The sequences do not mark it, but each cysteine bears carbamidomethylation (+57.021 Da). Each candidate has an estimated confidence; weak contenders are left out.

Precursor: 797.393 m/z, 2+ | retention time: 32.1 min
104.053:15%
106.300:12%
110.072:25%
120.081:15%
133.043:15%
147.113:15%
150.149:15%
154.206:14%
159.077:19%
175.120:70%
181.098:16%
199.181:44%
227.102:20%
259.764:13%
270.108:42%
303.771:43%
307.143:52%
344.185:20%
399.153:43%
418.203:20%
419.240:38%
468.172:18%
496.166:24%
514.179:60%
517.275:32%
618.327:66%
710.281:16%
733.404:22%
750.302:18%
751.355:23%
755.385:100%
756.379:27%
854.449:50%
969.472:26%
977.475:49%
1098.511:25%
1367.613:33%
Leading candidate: ILPGDEDVHTVNER - high, 99%
Elemental formula: C67H108N20O25 | Calculated monoisotopic mass: 1592.7794 Da | Cleavages seen: 9 of 13 | Observed mass: 1592.771 Da | Residues the ladder does not order: P3-D5, N12-E13
Interpreted peaks: {"immonium H": 110.072, "y(1)": 175.120, "a(2)": 199.181, "int. PGD": 270.108, "int. PGDE": 399.153, "y(3)": 418.203, "int. PGDED": 514.179, "y(4)": 517.275, "y(5)": 618.327, "y(6)": 755.385, "y(7)": 854.449, "y(8)": 969.472, "y(9)": 1098.511, "y(12)": 1367.613}

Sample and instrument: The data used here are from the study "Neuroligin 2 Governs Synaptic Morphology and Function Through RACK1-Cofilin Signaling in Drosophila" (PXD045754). The sample was taken from Drosophila melanogaster. Experimental condition: extract: affinity pull-down. Digestion protease: trypsin. Instrument used: Q Exactive. Fragmentation used: HCD.